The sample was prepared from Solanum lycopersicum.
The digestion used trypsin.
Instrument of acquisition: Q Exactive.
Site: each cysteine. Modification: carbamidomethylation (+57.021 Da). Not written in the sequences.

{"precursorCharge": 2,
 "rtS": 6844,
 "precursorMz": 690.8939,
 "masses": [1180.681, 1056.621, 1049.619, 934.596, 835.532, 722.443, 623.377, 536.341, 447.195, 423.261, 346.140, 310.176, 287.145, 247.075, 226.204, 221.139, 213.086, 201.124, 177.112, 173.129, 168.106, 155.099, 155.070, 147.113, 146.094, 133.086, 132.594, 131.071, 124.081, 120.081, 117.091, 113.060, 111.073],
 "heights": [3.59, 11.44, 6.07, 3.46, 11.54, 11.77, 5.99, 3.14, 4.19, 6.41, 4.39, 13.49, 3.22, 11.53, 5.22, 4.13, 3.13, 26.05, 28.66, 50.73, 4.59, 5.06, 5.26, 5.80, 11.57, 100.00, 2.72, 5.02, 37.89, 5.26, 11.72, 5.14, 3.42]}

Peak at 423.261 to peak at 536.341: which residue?
The interval measures 113.080 and matches leucine or isoleucine (L/I), residue mass 113.084.

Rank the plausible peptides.
SLMDVLVSLIYK (high)

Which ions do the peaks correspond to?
{"147.11": "y(1)", "173.13": "a(2)", "201.12": "b(2)", "310.18": "y(2)", "423.26": "y(3)", "447.20": "b(4)", "536.34": "y(4)", "623.38": "y(5)", "722.44": "y(6)", "835.53": "y(7)", "934.60": "y(8)", "1049.62": "y(9)", "1180.68": "y(10)"}